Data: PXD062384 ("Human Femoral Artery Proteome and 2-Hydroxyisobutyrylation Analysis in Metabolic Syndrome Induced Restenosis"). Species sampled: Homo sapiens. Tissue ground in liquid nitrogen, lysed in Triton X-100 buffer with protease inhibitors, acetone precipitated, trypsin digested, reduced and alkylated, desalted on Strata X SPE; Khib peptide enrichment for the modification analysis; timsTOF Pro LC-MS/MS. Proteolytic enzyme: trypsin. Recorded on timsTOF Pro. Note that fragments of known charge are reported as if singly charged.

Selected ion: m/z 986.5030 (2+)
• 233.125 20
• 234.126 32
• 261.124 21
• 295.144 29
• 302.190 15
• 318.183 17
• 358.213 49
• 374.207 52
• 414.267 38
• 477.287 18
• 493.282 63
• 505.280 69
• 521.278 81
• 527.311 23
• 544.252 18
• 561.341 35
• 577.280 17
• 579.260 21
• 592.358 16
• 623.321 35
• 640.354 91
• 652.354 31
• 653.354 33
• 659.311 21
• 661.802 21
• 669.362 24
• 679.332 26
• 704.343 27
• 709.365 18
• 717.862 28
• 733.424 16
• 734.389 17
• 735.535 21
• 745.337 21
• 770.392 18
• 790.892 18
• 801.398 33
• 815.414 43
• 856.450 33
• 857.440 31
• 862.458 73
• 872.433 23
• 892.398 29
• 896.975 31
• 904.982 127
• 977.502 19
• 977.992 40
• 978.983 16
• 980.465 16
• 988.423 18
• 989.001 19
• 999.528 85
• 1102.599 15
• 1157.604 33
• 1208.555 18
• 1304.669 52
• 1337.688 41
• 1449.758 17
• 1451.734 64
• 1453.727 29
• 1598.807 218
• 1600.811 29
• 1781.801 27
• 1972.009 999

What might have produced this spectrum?
YPIFFFGTHETAFLGPK 0.99

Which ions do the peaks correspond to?
| m/z | ion |
|---|---|
| 233.13 | a2 |
| 261.12 | b2 |
| 318.18 | internal FLG |
| 358.21 | internal PIF |
| 374.21 | b3 |
| 414.27 | y4 |
| 493.28 | a4 |
| 505.28 | internal PIFF |
| 521.28 | b4 |
| 561.34 | y5 |
| 652.35 | internal PIFFF |
| 717.86 | y13-NH3++ |
| 733.42 | y7 |
| 790.89 | y14-H2O++ |
| 815.41 | b6 |
| 856.45 | y15++ |
| 862.46 | y8 |
| 872.43 | b7 |
| 904.98 | y16++ |
| 977.50 | prec-H2O++ |
| 977.99 | prec-NH3++ |
| 999.53 | y9 |
| 1157.60 | y11 |
| 1304.67 | y12 |
| 1451.73 | y13 |
| 1598.81 | y14 |
| 1972.01 | prec |

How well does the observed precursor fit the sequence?
theoretical_mz=986.5038; error=-0.8 ppm.

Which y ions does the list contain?
y4, y5, y7, y8, y9, y11, y12, y13, y14, y15 and y16.